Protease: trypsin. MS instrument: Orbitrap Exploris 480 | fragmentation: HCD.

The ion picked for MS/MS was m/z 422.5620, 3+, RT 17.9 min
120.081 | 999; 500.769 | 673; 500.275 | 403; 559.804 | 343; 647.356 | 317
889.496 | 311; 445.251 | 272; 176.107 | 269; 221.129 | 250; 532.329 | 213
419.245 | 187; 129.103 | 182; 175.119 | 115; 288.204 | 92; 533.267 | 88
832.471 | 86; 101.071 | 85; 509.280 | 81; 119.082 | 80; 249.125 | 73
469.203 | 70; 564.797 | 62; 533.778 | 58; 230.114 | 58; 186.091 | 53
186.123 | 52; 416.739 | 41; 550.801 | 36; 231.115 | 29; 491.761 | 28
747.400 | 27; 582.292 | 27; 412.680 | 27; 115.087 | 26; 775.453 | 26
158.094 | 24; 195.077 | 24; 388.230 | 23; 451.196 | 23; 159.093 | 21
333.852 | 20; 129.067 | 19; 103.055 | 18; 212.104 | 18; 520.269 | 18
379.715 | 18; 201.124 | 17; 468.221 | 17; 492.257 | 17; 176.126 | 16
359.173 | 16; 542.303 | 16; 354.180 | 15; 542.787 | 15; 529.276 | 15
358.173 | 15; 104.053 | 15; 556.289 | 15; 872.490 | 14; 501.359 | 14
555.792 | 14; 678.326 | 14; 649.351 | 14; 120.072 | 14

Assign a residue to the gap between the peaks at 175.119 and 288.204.
That is a gap of 113.085, so it matches leucine or isoleucine (L/I) (residue mass 113.084).

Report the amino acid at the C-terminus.
Arginine [R].

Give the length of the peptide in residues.
Length: 11 residues.

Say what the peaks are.
175.12 y1 +R
288.20 y2 +L
419.25 y3 +M
532.33 y4 +L
647.36 y5 +D
775.45 y6 +K
388.23 y6++
832.47 y7 +G
416.74 y7++
889.50 y8 +G
445.25 y8++
509.28 y9++ +Q
559.80 y10++ +T
249.13 b2 +FT
158.09 y1-NH3
379.72 y6-NH3++
500.28 y9-H2O++
500.77 y9-NH3++
550.80 y10-H2O++
231.12 b2-H2O
359.17 b3-H2O
221.13 a2
186.12 int. GK
212.10 int. TQ-H2O
230.11 int. TQ
358.17 int. GGKD
101.07 immonium Q
104.05 immonium M
120.08 immonium F

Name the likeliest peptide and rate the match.
FTQGGKDLMLR [high, 99%]

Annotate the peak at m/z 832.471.
Identity of m/z 832.471: y7 - the last 7 residues (GKDLMLR), charge 1+.

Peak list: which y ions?
y1, y2, y3, y4, y5, y6, y7, y8, y9 and y10.

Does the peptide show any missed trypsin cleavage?
Missed cleavages: 1; C-terminal to K6.